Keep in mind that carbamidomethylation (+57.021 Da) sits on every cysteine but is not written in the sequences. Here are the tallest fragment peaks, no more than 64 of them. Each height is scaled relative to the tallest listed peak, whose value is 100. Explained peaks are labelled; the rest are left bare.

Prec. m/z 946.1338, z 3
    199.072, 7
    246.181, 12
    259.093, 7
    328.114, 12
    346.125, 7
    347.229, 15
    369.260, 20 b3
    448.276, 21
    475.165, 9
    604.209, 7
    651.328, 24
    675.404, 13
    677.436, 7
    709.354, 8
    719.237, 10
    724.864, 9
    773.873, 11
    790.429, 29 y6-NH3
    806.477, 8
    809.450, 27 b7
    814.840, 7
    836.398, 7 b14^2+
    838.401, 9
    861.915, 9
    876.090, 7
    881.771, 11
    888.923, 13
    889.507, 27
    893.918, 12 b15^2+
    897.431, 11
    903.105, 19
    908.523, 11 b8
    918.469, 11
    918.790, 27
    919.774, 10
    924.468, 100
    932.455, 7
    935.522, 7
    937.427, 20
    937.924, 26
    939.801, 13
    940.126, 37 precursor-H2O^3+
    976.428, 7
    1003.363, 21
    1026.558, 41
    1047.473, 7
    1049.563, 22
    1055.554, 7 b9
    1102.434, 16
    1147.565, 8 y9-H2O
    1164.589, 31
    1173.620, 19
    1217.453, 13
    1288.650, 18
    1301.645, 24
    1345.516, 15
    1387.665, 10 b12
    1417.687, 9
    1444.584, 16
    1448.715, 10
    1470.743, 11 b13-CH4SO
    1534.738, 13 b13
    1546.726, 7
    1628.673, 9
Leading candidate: LVRPEVDVM(+15.99)CTAFHDNEETFLK(+42.01)K (prob. 0.35); alternatively another sequence or form (prob. 0.65)

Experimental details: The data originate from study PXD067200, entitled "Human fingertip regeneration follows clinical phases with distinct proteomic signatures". Taxonomy: Homo sapiens. Sample details: material: wound fluid; clinical group: fingertip amputation wound; treatment: silicone finger cap. Digestion enzyme: trypsin. Instrument of acquisition: Q Exactive HF.